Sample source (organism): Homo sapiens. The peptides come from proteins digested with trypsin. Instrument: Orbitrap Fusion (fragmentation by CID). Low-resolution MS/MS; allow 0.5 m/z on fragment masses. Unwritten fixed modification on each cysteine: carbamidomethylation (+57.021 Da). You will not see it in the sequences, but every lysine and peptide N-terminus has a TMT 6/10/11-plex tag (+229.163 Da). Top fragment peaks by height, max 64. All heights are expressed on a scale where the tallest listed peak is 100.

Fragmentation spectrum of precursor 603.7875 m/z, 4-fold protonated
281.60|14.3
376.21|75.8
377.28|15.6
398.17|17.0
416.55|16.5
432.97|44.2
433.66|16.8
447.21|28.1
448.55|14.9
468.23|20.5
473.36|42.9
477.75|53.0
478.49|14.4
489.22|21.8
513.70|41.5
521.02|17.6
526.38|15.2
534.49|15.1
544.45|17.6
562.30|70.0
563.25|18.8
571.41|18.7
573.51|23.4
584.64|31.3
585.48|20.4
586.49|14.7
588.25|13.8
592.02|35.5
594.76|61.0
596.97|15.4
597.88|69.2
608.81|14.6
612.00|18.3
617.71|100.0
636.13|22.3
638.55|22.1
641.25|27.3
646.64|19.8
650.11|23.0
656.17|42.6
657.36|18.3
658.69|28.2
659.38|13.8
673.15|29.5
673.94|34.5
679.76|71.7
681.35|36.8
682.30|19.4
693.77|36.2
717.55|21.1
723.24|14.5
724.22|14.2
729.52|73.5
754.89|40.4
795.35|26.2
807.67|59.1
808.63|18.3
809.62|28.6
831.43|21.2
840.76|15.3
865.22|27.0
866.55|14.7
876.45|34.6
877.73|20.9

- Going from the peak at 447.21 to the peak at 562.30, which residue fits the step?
  Delta = 115.09; match: aspartate (D) (residue mass 115.03).

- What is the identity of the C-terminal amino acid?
  Lysine, written K.

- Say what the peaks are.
  376.21 = y1, 447.21 = y2, 562.30 = y3, 526.38 = y8^2+, 693.77 = y11^2+, 729.52 = y12^2+, 809.62 = y13^2+, 795.35 = b4, 681.35 = b9^2+, 754.89 = b10^2+, 840.76 = b12^2+, 876.45 = b13^2+, 377.28 = y1 isotope, 563.25 = y3 isotope

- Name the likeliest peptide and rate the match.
  YCELCADGYFGDAVDAK
Certainty: very high